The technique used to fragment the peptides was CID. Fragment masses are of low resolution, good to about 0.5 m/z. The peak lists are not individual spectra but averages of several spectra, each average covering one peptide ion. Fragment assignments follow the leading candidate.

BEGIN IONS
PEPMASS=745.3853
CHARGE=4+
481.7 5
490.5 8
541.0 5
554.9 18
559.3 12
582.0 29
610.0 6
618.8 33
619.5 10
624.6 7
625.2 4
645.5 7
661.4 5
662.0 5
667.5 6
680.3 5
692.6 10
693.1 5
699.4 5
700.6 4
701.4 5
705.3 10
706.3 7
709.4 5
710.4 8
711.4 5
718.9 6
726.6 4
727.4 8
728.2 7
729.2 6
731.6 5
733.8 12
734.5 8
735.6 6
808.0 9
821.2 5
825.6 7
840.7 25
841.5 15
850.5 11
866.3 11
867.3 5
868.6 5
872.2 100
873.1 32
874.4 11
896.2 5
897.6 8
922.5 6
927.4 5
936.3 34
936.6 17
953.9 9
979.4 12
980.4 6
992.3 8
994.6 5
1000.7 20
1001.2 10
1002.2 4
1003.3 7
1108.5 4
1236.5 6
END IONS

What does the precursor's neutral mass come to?
Applying (m/z − 1.00728) × 4 yields 2977.512 Da.

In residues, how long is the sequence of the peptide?
Number of residues: 25.

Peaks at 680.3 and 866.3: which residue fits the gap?
gap=186.0; residue=tryptophan (W); residue mass=186.1

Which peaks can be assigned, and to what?
* 554.9 = b9++
* 559.3 = y9++
* 582.0 = y15+++
* 618.8 = b10++
* 680.3 = b6
* 705.3 = y18+++
* 866.3 = b7
* 867.3 = b7 M+1
* 872.2 = y15++
* 936.3 = y16++
* 979.4 = b8
* 980.4 = b8 M+1
* 1000.7 = y17++
* 1108.5 = b9
* 1236.5 = b10

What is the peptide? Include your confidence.
NVDHTLWLEQPENIATC[Carbamidomethyl]IALRPYPK (99%)

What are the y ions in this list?
y9, y15, y16, y17 and y18.

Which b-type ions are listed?
b6, b7, b8, b9 and b10.

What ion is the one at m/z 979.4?
Ion: b8. m/z: 979.4. Corresponds to the first 8 residues (NVDHTLWL), charge 1+.